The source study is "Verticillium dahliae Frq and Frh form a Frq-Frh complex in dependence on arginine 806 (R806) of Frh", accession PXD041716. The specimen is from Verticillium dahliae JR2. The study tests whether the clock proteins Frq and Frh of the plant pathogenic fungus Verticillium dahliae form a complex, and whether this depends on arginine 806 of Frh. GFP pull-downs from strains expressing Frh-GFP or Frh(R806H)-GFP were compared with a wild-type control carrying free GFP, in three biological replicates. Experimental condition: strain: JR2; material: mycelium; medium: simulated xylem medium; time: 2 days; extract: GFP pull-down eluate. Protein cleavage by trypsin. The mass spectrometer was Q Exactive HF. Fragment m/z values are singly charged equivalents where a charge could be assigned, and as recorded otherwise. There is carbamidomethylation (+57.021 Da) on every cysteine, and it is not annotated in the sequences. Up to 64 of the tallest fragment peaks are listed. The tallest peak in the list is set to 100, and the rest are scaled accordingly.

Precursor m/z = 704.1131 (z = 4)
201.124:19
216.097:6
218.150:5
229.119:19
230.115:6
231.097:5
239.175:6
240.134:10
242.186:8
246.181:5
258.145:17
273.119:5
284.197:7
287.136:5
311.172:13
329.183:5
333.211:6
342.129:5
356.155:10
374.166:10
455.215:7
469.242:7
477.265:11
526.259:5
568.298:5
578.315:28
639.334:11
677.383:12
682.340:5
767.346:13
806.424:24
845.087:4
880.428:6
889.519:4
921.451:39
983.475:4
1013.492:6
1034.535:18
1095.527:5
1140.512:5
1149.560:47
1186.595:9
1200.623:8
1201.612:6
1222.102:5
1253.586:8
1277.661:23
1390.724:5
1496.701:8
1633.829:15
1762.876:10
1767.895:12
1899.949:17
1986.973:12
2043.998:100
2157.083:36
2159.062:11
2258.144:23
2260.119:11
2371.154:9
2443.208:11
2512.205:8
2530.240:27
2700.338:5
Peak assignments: 201.12 is internal-LS; 216.10 is internal-NT; 229.12 is internal-DI; 240.13 is internal-GLS-H2O; 242.19 is internal-IK; 246.18 is y2; 258.15 is internal-GLS; 273.12 is internal-SAN; 284.20 is b3; 287.14 is internal-ANT; 311.17 is internal-NTL-H2O; 329.18 is internal-NTL; 333.21 is y3; 374.17 is internal-SANT; 477.27 is y5; 578.32 is y6; 639.33 is y12^2+; 677.38 is y7; 806.42 is y8; 921.45 is y9; 1013.49 is y19-H2O^2+; 1034.54 is y10; 1149.56 is y11; 1186.60 is y22^2+; 1222.10 is y23^2+; 1277.66 is y12; 1390.72 is y13; 1633.83 is y15; 1762.88 is y16; 1899.95 is y17; 1986.97 is y18; 2044.00 is y19; 2157.08 is y20; 2258.14 is y21; 2443.21 is y23; 2512.21 is y24-H2O; 2530.24 is y24; 2700.34 is y26
Candidate peptides:
#1 IGLSANTLGSHEGWIKDIDEVTGSSVK | 0.99
Modifications: none
Formula: C122H197N33O43
Intensity explained: 78%
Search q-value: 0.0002
Source protein: Thioredoxin domain-containing protein (BJF96_g930, A0A2J8EDF3)
Residues: 73-99
Taxon: Verticillium dahliae
Precursor neutral mass: 2812.423 Da
Termini: one end was not made by the enzyme